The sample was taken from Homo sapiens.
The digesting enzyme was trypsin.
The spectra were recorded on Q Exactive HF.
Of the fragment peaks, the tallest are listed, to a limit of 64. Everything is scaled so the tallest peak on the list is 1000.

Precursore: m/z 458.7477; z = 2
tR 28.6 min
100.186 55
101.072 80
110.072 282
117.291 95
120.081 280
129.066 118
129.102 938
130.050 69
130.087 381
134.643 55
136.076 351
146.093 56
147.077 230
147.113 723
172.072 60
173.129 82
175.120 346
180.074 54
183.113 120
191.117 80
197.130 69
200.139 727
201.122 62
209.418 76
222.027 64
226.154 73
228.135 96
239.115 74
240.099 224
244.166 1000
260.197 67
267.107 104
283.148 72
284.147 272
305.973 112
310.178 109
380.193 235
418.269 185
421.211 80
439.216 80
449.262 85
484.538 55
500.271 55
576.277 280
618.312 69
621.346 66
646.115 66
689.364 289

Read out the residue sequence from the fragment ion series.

Precursor record: m/z 458.7477 | charge 2+ | neutral mass 915.481 Da.

y series (read from the C-terminus; start 19.018, water plus a proton):
y1 147.113: +128.095 = K
y2 310.178: +163.065 = Y
y3 439.216: +129.038 = E
y4 576.277: +137.061 = H
y5 689.364: +113.087 = L/I
Last y ion to whole peptide (MH+): 227.12 = a gap (could be A + R, or L/I + N, or Q + V, in either order)

Combined: <gap 227.12>LHEYK. These steps give only the mass of each gap. Any L could be I.

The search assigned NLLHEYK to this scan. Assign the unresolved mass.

NL weighs 227.127, for the gap of 227.12.
The peptide's calculated mass is 915.481 Da.

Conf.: secure, 98%
Explained peaks: imm. H 110.072, y1-H2O 129.102, y1-NH3 130.087, imm. Y 136.076, y1 147.113, a2 200.139, b2 228.135, y2 310.178, internal LHE 380.193, y3-H2O 421.211, y3 439.216, y4 576.277, y5 689.364